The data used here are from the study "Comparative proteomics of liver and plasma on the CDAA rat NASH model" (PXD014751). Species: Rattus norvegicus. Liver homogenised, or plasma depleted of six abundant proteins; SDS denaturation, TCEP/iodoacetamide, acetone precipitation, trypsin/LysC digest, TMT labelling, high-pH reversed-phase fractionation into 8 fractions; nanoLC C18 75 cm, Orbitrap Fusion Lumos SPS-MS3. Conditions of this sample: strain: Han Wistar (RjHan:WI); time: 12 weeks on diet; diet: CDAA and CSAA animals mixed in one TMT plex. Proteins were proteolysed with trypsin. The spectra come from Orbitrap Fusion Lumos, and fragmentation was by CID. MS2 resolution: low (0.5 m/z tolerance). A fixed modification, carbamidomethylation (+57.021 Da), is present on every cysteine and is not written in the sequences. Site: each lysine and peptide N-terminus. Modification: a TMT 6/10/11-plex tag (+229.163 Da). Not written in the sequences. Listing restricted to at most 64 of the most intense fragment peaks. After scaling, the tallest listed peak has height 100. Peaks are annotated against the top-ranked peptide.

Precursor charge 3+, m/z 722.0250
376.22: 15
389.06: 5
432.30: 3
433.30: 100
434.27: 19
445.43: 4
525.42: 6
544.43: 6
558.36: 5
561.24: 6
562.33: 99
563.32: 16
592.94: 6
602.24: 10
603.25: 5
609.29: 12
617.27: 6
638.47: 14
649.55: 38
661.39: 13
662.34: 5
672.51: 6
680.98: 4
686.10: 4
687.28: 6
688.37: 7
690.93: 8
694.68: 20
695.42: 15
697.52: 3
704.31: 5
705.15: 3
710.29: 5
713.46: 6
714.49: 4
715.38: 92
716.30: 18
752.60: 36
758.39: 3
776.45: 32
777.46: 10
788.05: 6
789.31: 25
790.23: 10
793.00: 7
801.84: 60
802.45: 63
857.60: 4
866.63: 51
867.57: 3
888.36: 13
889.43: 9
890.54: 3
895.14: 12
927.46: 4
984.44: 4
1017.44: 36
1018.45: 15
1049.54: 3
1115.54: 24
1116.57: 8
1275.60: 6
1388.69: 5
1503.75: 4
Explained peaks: [(376.22, "y1"), (433.30, "y2"), (434.27, "y2 iso1"), (445.43, "y6++"), (525.42, "y7++"), (544.43, "y3-H2O"), (558.36, "b8++"), (562.33, "y3"), (563.32, "y3 iso1"), (602.24, "b3"), (603.25, "b3 iso1"), (638.47, "b9++"), (661.39, "y4"), (662.34, "y4 iso1"), (694.68, "b10++"), (715.38, "b4"), (716.30, "b4 iso1"), (752.60, "b11++"), (758.39, "y5-H2O"), (776.45, "y5"), (777.46, "y5 iso1"), (793.00, "b12-H2O++"), (801.84, "b12++"), (866.63, "b13++"), (895.14, "b14++"), (927.46, "b6"), (984.44, "b7"), (1049.54, "y7"), (1115.54, "b8"), (1116.57, "b8 iso1"), (1275.60, "b9"), (1388.69, "b10"), (1503.75, "b11")]
Peptide: DEQIPDGMCIDVEGK 99%
Backbone bonds with an ion: 11 of 14; Protein's organism: Rattus norvegicus; Precursor neutral mass: 2163.053 Da; Stretches of unproven order: D1-Q3, P5-D6